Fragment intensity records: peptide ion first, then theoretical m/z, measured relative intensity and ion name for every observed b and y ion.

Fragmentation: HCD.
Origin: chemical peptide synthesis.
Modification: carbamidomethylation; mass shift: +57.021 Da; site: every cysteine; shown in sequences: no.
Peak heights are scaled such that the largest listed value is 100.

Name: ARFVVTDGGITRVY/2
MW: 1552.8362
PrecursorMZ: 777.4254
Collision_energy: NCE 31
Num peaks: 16
228.146 12 b2
281.150 5 y2
573.351 7 b5
637.354 32 b12^2+
674.398 12 b6
686.888 16 b13^2+
765.425 100 y7
789.425 94 b7
880.452 15 y8
903.468 8 b9
981.500 20 y9
1016.552 12 b10
1080.568 14 y10
1117.600 6 b11
1179.637 10 y11
1326.705 19 y12

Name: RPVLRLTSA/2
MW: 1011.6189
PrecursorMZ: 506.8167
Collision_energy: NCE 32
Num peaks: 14
177.087 20 y2
254.161 2 b2
278.135 4 y3
311.711 16 b5^2+
353.230 3 b3
380.240 2 y7^2+
418.777 4 b7^2+
428.766 15 y8^2+
462.293 10 b8^2+
466.314 6 b4
547.320 3 y5
660.404 9 y6
759.472 9 y7
856.525 100 y8

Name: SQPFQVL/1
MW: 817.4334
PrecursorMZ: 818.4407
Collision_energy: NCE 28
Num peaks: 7
132.102 5 y1
216.098 20 b2
359.229 11 y3
460.219 5 b4
588.278 13 b5
603.350 100 y5
687.346 26 b6

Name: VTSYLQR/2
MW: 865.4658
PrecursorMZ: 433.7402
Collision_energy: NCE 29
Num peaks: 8
175.119 7 y1
201.123 18 b2
290.166 1 y4^2+
303.178 7 y2
416.262 16 y3
579.325 18 y4
666.357 100 y5
767.405 46 y6

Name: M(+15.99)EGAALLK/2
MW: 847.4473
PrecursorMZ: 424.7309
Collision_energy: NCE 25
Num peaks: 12
147.113 34 y1
260.197 22 y2
277.085 24 b2
334.107 4 b3
373.281 30 y3
405.144 3 b4
444.318 15 y4
476.181 4 b5
515.355 9 y5
572.377 100 y6
589.265 8 b6
701.419 26 y7

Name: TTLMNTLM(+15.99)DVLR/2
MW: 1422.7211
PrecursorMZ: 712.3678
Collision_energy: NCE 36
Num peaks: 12
175.119 31 y1
203.103 71 b2
288.203 27 y2
316.187 34 b3
387.271 63 y3
502.298 37 y4
649.334 40 y5
762.418 42 y6
863.466 45 y7
977.508 100 y8
1108.549 60 y9
1221.633 15 y10

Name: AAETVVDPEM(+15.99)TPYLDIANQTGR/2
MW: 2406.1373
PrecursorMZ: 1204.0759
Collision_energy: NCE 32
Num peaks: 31
143.081 18 b2
175.119 6 y1
232.140 9 y2
272.124 22 b3
333.188 17 y3
373.172 39 b4
461.247 10 y4
472.240 46 b5
571.309 10 b6
575.290 24 y5
624.323 5 y11^2+
646.327 33 y6
674.846 1 y12^2+
686.336 8 b7
759.411 52 y7
783.388 1 b8
861.412 26 y15^2+
874.438 32 y8
912.431 2 b9
918.925 3 y16^2+
987.522 14 y9
1059.466 2 b10
1150.585 7 y10
1160.514 3 b11
1247.638 100 y11
1348.686 26 y12
1495.721 8 y13
1624.764 3 y14
1721.816 45 y15
1836.843 16 y16
1935.912 7 y17

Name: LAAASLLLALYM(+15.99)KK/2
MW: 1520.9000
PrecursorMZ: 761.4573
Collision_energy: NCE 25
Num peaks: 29
147.113 15 y1
185.128 25 b2
256.166 33 b3
275.208 14 y2
327.203 22 b4
414.235 21 b5
422.243 18 y3
527.319 41 b6
554.844 3 y9^2+
585.307 46 y4
598.360 13 y10^2+
633.878 24 y11^2+
640.403 43 b7
669.397 77 y12^2+
698.391 46 y5
704.915 29 y13^2+
753.487 24 b8
769.428 100 y6
824.524 22 b9
882.512 96 y7
937.608 12 b10
995.596 75 y8
1100.671 4 b11
1108.680 25 y9
1195.712 47 y10
1247.707 3 b12
1266.749 16 y11
1337.786 12 y12
1375.802 3 b13